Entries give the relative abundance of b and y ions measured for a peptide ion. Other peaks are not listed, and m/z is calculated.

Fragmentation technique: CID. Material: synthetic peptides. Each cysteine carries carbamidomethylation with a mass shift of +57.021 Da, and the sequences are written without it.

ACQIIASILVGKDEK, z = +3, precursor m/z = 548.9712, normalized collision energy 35
(232.075; 7) b2
(276.155; 5) y2
(360.134; 3) b3
(391.182; 1) y3
(451.271; 1) y8++
(473.218; 4) b4
(494.787; 2) y9++
(519.277; 4) y4
(530.306; 14) y10++
(576.299; 3) y5
(586.302; 3) b5
(586.848; 14) y11++
(627.866; 1) b12++
(643.390; 22) y12++
(657.339; 2) b6
(675.367; 3) y6
(685.379; 8) b13++
(707.419; 100) y13++
(744.371; 1) b7
(787.435; 3) y14++
(788.451; 2) y7

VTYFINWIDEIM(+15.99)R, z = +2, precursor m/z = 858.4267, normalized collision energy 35
(322.154; 8) y2
(364.187; 2) b3
(435.238; 14) y3
(511.255; 10) b4
(546.761; 2) y8++
(564.281; 21) y4
(624.339; 15) b5
(676.837; 5) y10++
(679.308; 72) y5
(738.382; 13) b6
(758.369; 30) y11++
(792.392; 62) y6
(808.893; 6) y12++
(924.461; 21) b7
(978.471; 48) y7
(1037.546; 19) b8
(1092.514; 100) y8
(1152.572; 11) b9
(1205.598; 32) y9
(1281.615; 9) b10
(1352.667; 18) y10
(1394.699; 7) b11
(1515.730; 5) y11
(1541.734; 8) b12

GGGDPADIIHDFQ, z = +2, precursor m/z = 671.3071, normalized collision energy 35
(287.099; 25) b4
(294.145; 6) y2
(384.151; 5) b5
(386.703; 1) y6++
(409.172; 6) y3
(444.217; 2) y7++
(455.188; 21) b6
(479.735; 4) y8++
(524.738; 6) b11++
(528.261; 100) y9++
(546.231; 71) y4
(570.215; 30) b7
(585.775; 25) y10++
(598.273; 39) b12++
(614.286; 22) y11++
(642.796; 14) y12++
(659.315; 74) y5
(683.299; 34) b8
(772.399; 36) y6
(796.384; 40) b9
(887.426; 34) y7
(933.442; 65) b10
(958.463; 13) y8
(1048.469; 15) b11
(1055.516; 96) y9
(1170.543; 3) y10
(1195.538; 76) b12
(1227.564; 4) y11

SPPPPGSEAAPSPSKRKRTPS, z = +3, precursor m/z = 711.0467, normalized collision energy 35
(876.971; 15) y17++
(925.498; 34) y18++
(965.019; 2) b19++
(974.024; 100) y19++

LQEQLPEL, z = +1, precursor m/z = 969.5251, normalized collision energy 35
(358.197; 7) y3
(371.193; 4) b3
(471.281; 6) y4
(499.251; 8) b4
(599.340; 3) y5
(612.335; 100) b5
(709.388; 2) b6
(728.383; 3) y6
(838.430; 56) b7
(856.441; 5) y7

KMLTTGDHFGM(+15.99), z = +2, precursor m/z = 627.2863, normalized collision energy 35
(223.075; 16) y2
(260.143; 10) b2
(370.143; 40) y3
(373.227; 21) b3
(374.189; 3) b7++
(442.718; 27) b8++
(474.274; 18) b4
(497.719; 1) y9++
(507.202; 43) y4
(516.253; 32) b9++
(544.763; 64) b10++
(563.239; 5) y10++
(575.322; 17) b5
(632.344; 1) b6
(679.250; 41) y6
(747.371; 38) b7
(780.298; 59) y7
(881.346; 90) y8
(884.429; 92) b8
(994.430; 100) y9
(1031.498; 45) b9
(1088.519; 18) b10
(1125.470; 91) y10

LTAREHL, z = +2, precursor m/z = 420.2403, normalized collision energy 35
(132.102; 2) y1
(215.139; 8) b2
(269.161; 5) y2
(313.174; 7) y5++
(354.693; 97) b6++
(363.698; 100) y6++
(398.203; 13) y3
(442.277; 3) b4
(554.305; 5) y4
(571.320; 8) b5
(625.342; 35) y5
(708.379; 20) b6
(726.389; 18) y6

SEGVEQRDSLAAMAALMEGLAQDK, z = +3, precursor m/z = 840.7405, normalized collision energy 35
(262.140; 7) y2
(373.172; 10) b4
(390.198; 18) y3
(446.216; 1) y8++
(461.235; 46) y4
(551.262; 4) b10++
(574.320; 19) y5
(586.781; 1) b11++
(622.299; 4) b12++
(630.273; 2) b6
(631.341; 57) y6
(639.315; 1) y12++
(674.834; 3) y13++
(687.820; 5) b13++
(710.352; 2) y14++
(723.338; 15) b14++
(758.857; 39) b15++
(760.384; 36) y7
(766.894; 4) y15++
(786.374; 1) b7
(810.410; 2) y16++
(815.399; 51) b16++
(867.924; 2) y17++
(880.919; 28) b17++
(891.424; 32) y8
(901.401; 3) b8
(945.440; 73) b18++
(973.951; 37) b19++
(988.433; 2) b9
(1004.508; 13) y9
(1010.004; 5) y19++
(1030.493; 100) b20++
(1066.012; 91) b21++
(1074.525; 2) y20++
(1075.545; 11) y10
(1101.517; 2) b10
(1130.041; 74) b22++
(1146.582; 4) y11
(1152.570; 2) y22++
(1172.554; 2) b11
(1187.554; 26) b23++
(1243.591; 4) b12
(1277.623; 1) y12
(1374.632; 2) b13
(1445.669; 1) b14
(1516.706; 2) b15

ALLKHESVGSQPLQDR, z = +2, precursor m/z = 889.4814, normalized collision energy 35
(290.146; 3) y2
(298.213; 3) b3
(418.204; 5) y3
(426.307; 3) b4
(531.289; 2) y4
(563.366; 4) b5
(628.341; 69) y5
(676.831; 48) y12++
(692.409; 30) b6
(740.879; 39) y13++
(744.912; 1) b14++
(756.400; 11) y6
(779.441; 11) b7
(797.421; 28) y14++
(802.426; 4) b15++
(843.432; 22) y7
(853.963; 4) y15++
(878.509; 31) b8
(900.453; 73) y8
(935.531; 9) b9
(999.522; 22) y9
(1022.563; 8) b10
(1086.554; 72) y10
(1150.621; 44) b11
(1215.596; 58) y11
(1247.674; 1) b12
(1352.655; 100) y12
(1360.758; 5) b13
(1480.750; 4) y13
(1488.817; 4) b14
(1603.844; 22) b15

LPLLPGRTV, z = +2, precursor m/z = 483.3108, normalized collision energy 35
(211.144; 11) b2
(265.158; 5) y5++
(324.228; 32) b3
(424.771; 2) b8++
(426.769; 40) y8++
(432.257; 3) y4
(437.312; 35) b4
(529.309; 100) y5
(642.393; 15) y6
(755.477; 14) y7
(852.530; 1) y8